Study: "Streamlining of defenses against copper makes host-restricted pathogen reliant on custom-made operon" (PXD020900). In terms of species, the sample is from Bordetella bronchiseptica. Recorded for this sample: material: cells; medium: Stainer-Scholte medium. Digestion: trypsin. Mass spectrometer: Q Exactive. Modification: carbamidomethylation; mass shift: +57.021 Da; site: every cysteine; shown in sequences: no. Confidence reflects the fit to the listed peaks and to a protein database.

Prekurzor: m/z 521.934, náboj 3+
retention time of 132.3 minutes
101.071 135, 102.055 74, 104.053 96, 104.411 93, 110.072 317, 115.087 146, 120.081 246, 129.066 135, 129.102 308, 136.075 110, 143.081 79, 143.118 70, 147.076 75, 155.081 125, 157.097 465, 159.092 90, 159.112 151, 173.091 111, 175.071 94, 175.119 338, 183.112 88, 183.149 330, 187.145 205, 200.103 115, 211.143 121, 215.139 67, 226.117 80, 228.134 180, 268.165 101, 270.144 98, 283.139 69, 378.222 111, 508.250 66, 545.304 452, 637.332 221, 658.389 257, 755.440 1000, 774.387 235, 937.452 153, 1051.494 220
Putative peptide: VGAATLNYHDVFTR
Estimated probability: 99%
Calculated mass: 1562.7841 Da
Matched intensity: 39%
Bond coverage: 7 of 13
Interpreted peaks:
101.071 135 [n/a], 102.055 74 [n/a], 104.053 96 [n/a], 104.411 93 [n/a], 110.072 317 [Imm-H], 115.087 146 [n/a], 120.081 246 [Imm-F], 129.066 135 [n/a], 129.102 308 [a2], 136.075 110 [Imm-Y], 143.081 79 [n/a], 143.118 70 [n/a], 147.076 75 [n/a], 155.081 125 [n/a], 157.097 465 [b2], 159.092 90 [n/a], 159.112 151 [n/a], 173.091 111 [n/a], 175.071 94 [n/a], 175.119 338 [y1], 183.112 88 [n/a], 183.149 330 [n/a], 187.145 205 [n/a], 200.103 115 [internal GAA], 211.143 121 [n/a], 215.139 67 [n/a], 226.117 80 [n/a], 228.134 180 [b3], 268.165 101 [n/a], 270.144 98 [n/a], 283.139 69 [n/a], 378.222 111 [n/a], 508.250 66 [n/a], 545.304 452 [n/a], 637.332 221 [y5], 658.389 257 [n/a], 755.440 1000 [n/a], 774.387 235 [y6], 937.452 153 [y7], 1051.494 220 [y8]